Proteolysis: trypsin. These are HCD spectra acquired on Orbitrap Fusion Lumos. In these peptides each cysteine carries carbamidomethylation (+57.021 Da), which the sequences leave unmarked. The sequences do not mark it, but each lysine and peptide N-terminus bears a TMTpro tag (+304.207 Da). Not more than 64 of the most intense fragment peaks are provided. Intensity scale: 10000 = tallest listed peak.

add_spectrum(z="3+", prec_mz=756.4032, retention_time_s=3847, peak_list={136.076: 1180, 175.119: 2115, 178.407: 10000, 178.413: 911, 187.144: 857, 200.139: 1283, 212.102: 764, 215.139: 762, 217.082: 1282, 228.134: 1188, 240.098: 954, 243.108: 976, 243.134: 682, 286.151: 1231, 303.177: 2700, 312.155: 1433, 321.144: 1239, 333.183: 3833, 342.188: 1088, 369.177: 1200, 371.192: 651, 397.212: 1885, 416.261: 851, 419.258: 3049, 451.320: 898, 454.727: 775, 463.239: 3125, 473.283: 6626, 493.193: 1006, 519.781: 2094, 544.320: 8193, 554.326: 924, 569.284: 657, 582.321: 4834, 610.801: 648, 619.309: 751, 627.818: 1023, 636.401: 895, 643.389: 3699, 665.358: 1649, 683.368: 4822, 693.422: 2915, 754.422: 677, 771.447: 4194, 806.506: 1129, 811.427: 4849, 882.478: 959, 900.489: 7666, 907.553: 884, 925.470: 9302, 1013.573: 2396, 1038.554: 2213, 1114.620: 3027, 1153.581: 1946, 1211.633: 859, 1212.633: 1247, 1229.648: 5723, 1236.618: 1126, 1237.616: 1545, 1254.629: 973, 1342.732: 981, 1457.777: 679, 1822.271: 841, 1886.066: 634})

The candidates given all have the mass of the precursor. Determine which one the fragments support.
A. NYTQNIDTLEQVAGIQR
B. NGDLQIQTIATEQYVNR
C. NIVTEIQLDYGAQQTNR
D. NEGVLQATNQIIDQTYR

The answer is A.

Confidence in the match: firm, 99%
Fragment ions: 175.119 y1+ +R, 303.177 y2+ +Q, 416.261 y3+ +I, 473.283 y4+ +G, 544.320 y5+ +A, 643.389 y6+ +V, 771.447 y7+ +Q, 900.489 y8+ +E, 1013.573 y9+ +L, 1114.620 y10+ +T, 1229.648 y11+ +D, 1342.732 y12+ +I, 419.258 b1+ +N, 582.321 b2+ +Y, 683.368 b3+ +T, 811.427 b4+ +Q, 925.470 b5+ +N, 1038.554 b6+ +I, 1153.581 b7+ +D, 1254.629 b8+ +T, 286.151 y2-NH3+, 754.422 y7-NH3+, 882.478 y8-H2O+, 1211.633 y11-H2O+, 665.358 b3-H2O+, 1236.618 b8-H2O+, 554.326 a2+, 187.144 internal TL-CO, 200.139 internal NI-CO, 215.139 internal TL, 217.082 internal DT, 228.134 internal NI, 243.108 internal QN, 243.134 internal LE, 371.192 internal LEQ, 136.076 immonium Y, 1212.633 y11-H2O+ 13C, 1237.616 b8-H2O+ 13C